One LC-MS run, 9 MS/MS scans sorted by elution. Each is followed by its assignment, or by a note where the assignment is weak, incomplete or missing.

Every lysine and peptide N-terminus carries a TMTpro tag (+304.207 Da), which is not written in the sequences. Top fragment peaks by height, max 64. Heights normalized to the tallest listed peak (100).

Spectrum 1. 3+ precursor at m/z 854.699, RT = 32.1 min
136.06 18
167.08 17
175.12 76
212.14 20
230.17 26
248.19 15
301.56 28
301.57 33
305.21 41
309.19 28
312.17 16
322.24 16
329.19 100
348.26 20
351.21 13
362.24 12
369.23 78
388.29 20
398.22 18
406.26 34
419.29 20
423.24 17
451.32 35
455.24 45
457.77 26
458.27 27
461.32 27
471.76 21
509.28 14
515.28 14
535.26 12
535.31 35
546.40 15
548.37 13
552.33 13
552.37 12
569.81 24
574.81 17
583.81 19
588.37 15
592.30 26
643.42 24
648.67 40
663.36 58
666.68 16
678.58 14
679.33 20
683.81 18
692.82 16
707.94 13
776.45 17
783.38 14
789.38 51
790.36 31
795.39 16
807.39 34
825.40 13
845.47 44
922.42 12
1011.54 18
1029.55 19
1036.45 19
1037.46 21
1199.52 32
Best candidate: TEQLS[+79.9663]PSHYNDQSHGS[+79.9663]PGR at M+1 - 90%
Explained intensity: 42%
Bond coverage: 6 of 18
Protein: Transcription factor SOX-8 (Sox8, Q04886)
Location: 352-370
Peaks accounted for: 175.12 is y1, 305.21 is cleaved tag, 312.17 is y3-17, 329.19 is y3, 398.22 is y4-98, 406.26 is b1, 455.24 is y5-98, 535.31 is b2, 583.81 is b8-98^2, 592.30 is y6-98, 663.36 is b3, 679.33 is y7-98, 776.45 is b4, 807.39 is y8-98, 845.47 is b5-98, 922.42 is y9-98, 1029.55 is b7-98, 1036.45 is y10-98, 1037.46 is y10-98+i, 1199.52 is y11-98

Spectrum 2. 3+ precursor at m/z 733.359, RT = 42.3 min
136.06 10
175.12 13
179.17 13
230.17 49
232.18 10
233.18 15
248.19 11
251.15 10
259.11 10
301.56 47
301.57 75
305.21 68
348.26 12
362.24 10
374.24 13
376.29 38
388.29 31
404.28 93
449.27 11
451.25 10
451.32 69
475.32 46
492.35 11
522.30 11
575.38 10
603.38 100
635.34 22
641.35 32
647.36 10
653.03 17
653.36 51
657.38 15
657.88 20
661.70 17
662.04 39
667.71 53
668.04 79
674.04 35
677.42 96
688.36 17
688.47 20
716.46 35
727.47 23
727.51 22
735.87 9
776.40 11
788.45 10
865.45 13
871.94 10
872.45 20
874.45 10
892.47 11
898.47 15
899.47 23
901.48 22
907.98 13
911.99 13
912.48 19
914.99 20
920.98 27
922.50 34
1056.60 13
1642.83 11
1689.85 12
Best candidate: GST[+79.9663]SS[+79.9663]TRLHEPEK at M+1 - 30% or GST[+79.9663]S[+79.9663]STRLHEPEK at M+1 - 15% or GSTS[+79.9663]S[+79.9663]TRLHEPEK at M+1 - 15%
The doubt is over which residue is modified.
Peaks accounted for for the first candidate: 305.21 is cleaved tag, 362.24 is b1, 449.27 is b2, 451.32 is y1, 657.38 is y8^2, 657.88 is y8^2+i, 677.42 is y3, 788.45 is y4-18, 1056.60 is y6

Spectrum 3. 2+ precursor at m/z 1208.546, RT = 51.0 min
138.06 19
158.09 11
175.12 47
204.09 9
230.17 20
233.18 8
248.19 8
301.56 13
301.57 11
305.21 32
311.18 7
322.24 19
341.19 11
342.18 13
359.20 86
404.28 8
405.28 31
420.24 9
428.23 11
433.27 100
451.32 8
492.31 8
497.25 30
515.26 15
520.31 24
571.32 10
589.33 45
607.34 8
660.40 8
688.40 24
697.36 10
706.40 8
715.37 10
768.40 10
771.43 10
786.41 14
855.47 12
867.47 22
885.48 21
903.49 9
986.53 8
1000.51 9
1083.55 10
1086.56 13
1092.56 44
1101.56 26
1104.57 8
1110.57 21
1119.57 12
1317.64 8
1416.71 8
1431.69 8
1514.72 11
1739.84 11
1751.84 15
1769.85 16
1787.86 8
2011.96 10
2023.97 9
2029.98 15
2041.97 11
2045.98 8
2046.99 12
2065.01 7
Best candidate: QSSVT[+79.9663]SQSQDVASLSS[+79.9663]PSR at M+1 - 40% or QSSVTS[+79.9663]QSQDVASLSS[+79.9663]PSR at M+1 - 35% or QSSVTSQS[+79.9663]QDVASLSS[+79.9663]PSR at M+1 - 15%
The doubt is over which residue is modified.
Protein: Calcium-transporting ATPase (Atp2b2, S4R1C4)
Location: 1115-1133
Peaks accounted for for the first candidate: 158.09 is y1-17, 175.12 is y1, 305.21 is cleaved tag, 341.19 is y3-18, 342.18 is y3-17, 359.20 is y3, 405.28 is a1, 428.23 is y4-98, 433.27 is b1, 492.31 is a2, 515.26 is y5-98, 520.31 is b2, 589.33 is b3-18, 607.34 is b3, 688.40 is b4-18, 706.40 is b4, 715.37 is y7-98, 786.41 is y8-98, 885.48 is y9-98, 1000.51 is y10-98

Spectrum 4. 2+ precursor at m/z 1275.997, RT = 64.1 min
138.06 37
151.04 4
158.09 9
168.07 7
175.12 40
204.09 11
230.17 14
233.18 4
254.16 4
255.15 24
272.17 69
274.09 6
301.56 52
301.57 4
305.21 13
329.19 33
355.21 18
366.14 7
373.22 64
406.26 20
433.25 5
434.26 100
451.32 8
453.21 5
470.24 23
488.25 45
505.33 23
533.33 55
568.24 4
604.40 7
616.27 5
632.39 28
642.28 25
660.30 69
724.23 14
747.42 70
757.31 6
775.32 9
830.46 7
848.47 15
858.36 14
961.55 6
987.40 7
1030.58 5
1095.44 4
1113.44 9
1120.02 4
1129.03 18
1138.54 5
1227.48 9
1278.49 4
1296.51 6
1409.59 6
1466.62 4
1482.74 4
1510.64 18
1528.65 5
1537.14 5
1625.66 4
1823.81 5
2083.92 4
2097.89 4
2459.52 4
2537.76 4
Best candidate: EVVDTLS[+79.9663]NGS[+79.9663]ET[+79.9663]DGDDTPR - 95%
Explained intensity: 69%
Bond coverage: 13 of 18
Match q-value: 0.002
Protein: Trafficking protein particle complex subunit 12 (Trappc12, Q8K2L8)
Location: 119-137
Peaks accounted for: 158.09 is y1-17, 175.12 is y1, 254.16 is y2-18, 255.15 is y2-17, 272.17 is y2, 305.21 is cleaved tag, 355.21 is y3-18, 373.22 is y3, 406.26 is a1, 434.26 is b1, 470.24 is y4-18, 488.25 is y4, 505.33 is a2, 533.33 is b2, 604.40 is a3, 632.39 is b3, 642.28 is y6-18, 660.30 is y6, 747.42 is b4, 757.31 is y7-18, 775.32 is y7, 830.46 is b5-18, 848.47 is b5, 858.36 is y8-98, 961.55 is b6, 987.40 is y9-98, 1030.58 is b7-98, 1466.62 is b10

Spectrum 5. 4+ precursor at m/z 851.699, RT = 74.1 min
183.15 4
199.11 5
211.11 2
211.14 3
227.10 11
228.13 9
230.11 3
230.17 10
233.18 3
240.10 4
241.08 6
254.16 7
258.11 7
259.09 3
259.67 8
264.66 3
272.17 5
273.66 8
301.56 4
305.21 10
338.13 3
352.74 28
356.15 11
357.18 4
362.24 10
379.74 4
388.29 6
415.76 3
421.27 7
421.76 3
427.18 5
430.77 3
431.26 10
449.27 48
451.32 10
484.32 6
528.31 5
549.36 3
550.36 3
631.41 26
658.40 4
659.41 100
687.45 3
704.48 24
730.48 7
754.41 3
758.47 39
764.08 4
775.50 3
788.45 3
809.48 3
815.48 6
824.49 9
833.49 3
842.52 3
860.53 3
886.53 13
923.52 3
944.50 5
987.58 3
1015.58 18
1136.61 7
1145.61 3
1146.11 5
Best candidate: GSPIVQEPEEASEPKEESS[+79.9663]PRK at M+1 - 85%
Explained intensity: 81%
Bond coverage: 8 of 21
Protein: Ankyrin-2 (Ank2, Q8C8R3)
Location: 3763-3784
Peaks accounted for: 183.15 is PI-28 internal, 199.11 is EP-28 internal, 211.14 is PI internal, 227.10 is EP internal, 228.13 is VQ internal, 230.11 is QE-28 internal, 240.10 is QE-18 internal, 241.08 is EE-18 internal, 254.16 is PR internal, 258.11 is QE internal, 259.09 is EE internal, 305.21 is cleaved tag, 338.13 is EPE-18 internal, 352.74 is y3^2, 356.15 is EPE internal, 357.18 is VQE internal, 362.24 is b1, 421.27 is a2, 427.18 is PEEA internal, 430.77 is y5-98^2, 431.26 is b2-18, 449.27 is b2, 451.32 is y1, 528.31 is b3-18, 631.41 is a4, 659.41 is b4, 687.45 is y3-17, 704.48 is y3, 730.48 is a5, 758.47 is b5, 788.45 is EPKE internal, 824.49 is y9-98^2, 860.53 is y5-98, 886.53 is b6, 987.58 is a7, 1015.58 is b7, 1145.61 is y15-98^2, 1146.11 is y15-98^2+i

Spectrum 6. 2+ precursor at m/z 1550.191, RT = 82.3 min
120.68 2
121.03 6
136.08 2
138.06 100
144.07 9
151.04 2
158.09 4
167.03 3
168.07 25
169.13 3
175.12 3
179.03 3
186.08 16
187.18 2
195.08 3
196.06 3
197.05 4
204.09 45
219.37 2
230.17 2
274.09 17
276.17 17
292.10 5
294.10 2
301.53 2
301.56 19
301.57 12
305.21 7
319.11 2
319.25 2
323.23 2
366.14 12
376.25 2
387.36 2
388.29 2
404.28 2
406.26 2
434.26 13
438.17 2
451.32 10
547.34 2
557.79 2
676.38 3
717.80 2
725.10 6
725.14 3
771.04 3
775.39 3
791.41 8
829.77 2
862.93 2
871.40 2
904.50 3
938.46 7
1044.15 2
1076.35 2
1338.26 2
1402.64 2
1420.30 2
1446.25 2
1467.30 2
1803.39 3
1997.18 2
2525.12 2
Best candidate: EIEDLSQSQS[+79.9663]PESETDYPVSTDTR at M+2 - 35% or EIEDLS[+79.9663]QSQSPESETDYPVSTDTR at M+2 - 20% or EIEDLSQS[+79.9663]QSPESETDYPVSTDTR at M+2 - 10% or EIEDLSQSQSPES[+79.9663]ETDYPVSTDTR at M+2 - 10%
The doubt is over which residue is modified.
Peaks accounted for for the first candidate: 136.08 is imm Y, 158.09 is y1-17, 175.12 is y1, 276.17 is y2, 305.21 is cleaved tag, 406.26 is a1, 434.26 is b1, 547.34 is b2, 676.38 is b3, 775.39 is y7, 791.41 is b4, 904.50 is b5, 938.46 is y8

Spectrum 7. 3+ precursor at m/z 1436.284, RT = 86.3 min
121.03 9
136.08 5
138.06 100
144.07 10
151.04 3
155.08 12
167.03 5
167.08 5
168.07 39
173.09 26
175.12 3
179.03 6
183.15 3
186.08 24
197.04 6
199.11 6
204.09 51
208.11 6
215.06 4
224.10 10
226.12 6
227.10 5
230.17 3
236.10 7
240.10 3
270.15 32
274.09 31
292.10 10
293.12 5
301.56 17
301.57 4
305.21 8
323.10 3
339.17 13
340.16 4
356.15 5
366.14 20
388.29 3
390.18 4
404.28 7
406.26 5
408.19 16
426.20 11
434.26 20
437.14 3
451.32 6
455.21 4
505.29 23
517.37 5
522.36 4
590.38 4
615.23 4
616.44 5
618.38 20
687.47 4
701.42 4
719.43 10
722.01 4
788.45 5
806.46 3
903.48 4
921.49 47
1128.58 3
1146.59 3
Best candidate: EALTSDPQNNQEQGSYPEEGSDTPLEDSATDTASS[+79.9663]PGP at M+1 - 70%
Peaks accounted for: 136.08 is imm Y, 155.08 is y2-18, 173.09 is y2, 270.15 is y3, 305.21 is cleaved tag, 339.17 is y4-98, 340.16 is PQN internal, 356.15 is PEE internal, 406.26 is a1, 426.20 is y5-98, 434.26 is b1, 437.14 is y4, 455.21 is PLED internal, 505.29 is b2, 590.38 is a3, 615.23 is PEEGSD internal, 618.38 is b3, 701.42 is b4-18, 719.43 is b4, 788.45 is b5-18, 806.46 is b5, 903.48 is b6-18, 921.49 is b6, 1128.58 is b8-18, 1146.59 is b8

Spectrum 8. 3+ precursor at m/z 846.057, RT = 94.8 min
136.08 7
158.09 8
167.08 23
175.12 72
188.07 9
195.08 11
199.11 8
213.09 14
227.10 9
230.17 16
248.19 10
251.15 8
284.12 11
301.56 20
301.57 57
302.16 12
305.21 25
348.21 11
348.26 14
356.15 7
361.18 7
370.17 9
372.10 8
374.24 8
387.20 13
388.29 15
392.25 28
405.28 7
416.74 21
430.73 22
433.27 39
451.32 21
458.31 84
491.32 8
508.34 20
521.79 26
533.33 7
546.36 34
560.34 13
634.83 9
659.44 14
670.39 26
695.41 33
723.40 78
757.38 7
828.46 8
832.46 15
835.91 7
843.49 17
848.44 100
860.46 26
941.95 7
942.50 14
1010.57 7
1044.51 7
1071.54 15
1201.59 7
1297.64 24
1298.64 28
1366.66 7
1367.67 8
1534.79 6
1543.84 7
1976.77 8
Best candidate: SVS[+79.9663]YHLS[+79.9663]PEENSAPDALVR at M+1 - 99%
Explained intensity: 42%
Bond coverage: 9 of 18
Peaks accounted for: 136.08 is imm Y, 158.09 is y1-17, 175.12 is y1, 284.12 is APD internal, 305.21 is cleaved tag, 356.15 is PEE internal, 370.17 is NSAP internal, 392.25 is b1, 430.73 is b5-98^2, 458.31 is y4, 491.32 is b2, 560.34 is b3-98, 670.39 is y6, 723.40 is b4-98, 828.46 is y8, 860.46 is b5-98, 942.50 is y9, 1071.54 is y10, 1297.64 is y12, 1298.64 is y12+i

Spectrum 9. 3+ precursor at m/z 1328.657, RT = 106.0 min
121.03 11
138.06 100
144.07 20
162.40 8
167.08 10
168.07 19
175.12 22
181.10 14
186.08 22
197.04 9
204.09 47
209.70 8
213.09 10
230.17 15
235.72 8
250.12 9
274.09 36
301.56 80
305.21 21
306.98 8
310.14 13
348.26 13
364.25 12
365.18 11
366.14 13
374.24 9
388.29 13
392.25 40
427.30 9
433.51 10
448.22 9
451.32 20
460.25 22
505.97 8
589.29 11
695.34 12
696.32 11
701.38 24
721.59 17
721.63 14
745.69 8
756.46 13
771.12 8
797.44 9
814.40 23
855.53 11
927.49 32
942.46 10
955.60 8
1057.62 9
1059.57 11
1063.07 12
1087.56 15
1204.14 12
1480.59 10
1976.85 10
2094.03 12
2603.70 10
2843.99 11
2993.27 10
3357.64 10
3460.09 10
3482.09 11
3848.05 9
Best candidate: SPPDQS[+79.9663]AVPNTPPST[+79.9663]PVKLEEDLPQEPTSR at M+2 - 55% or SPPDQS[+79.9663]AVPNT[+79.9663]PPSTPVKLEEDLPQEPTSR at M+2 - 15% or SPPDQSAVPNT[+79.9663]PPST[+79.9663]PVKLEEDLPQEPTSR at M+2 - 5% or SPPDQS[+79.9663]AVPNTPPS[+79.9663]TPVKLEEDLPQEPTSR at M+2 - 5%
The doubt is over which residue is modified.
Protein: Alpha-adducin (Add1, Q9QYC0)
Location: 600-629
Peaks accounted for for the first candidate: 175.12 is y1, 305.21 is cleaved tag, 364.25 is a1, 392.25 is b1, 460.25 is y4, 589.29 is y5, 701.38 is b4, 814.40 is y7, 927.49 is y8, 1063.07 is y16-98^2

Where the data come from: Biological source: Mus musculus. The sample: material: brain. Proteolytic enzyme: trypsin. The instrument in this experiment was Q Exactive HF; ions were fragmented by HCD.